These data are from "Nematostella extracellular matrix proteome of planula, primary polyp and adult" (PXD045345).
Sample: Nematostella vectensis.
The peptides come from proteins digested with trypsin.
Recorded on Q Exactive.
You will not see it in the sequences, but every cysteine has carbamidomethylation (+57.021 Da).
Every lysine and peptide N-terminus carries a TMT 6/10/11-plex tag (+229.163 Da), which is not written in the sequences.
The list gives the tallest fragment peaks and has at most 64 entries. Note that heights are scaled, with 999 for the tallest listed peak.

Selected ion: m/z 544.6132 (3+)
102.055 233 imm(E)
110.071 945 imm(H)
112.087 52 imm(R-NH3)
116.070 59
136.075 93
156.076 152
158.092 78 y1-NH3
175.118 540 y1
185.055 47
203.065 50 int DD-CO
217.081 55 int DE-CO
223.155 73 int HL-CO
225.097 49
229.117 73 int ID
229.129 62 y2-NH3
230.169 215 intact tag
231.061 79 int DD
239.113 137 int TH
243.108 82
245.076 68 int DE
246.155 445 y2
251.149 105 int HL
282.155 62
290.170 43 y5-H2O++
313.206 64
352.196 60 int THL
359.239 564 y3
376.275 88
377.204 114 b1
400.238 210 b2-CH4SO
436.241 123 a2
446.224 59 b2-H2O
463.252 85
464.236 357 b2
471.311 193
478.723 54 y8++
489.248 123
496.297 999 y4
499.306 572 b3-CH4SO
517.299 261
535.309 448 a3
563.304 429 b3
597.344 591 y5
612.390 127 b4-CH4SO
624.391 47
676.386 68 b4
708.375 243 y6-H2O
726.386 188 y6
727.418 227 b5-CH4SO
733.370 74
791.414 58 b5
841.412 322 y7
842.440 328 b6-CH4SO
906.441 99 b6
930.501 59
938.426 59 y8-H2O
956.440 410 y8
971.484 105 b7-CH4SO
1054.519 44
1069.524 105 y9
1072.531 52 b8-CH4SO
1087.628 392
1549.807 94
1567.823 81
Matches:
  M(ox)SVIDDETHLAR (prob. 0.99)
PTMs: oxidation on M1; Chemical formula: C65[13C]4H115N18[15N]O24S; Calculated mass: 1630.8188 Da; Precursor mass error: -0.6 ppm; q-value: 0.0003; Order not fixed by the main ion series: none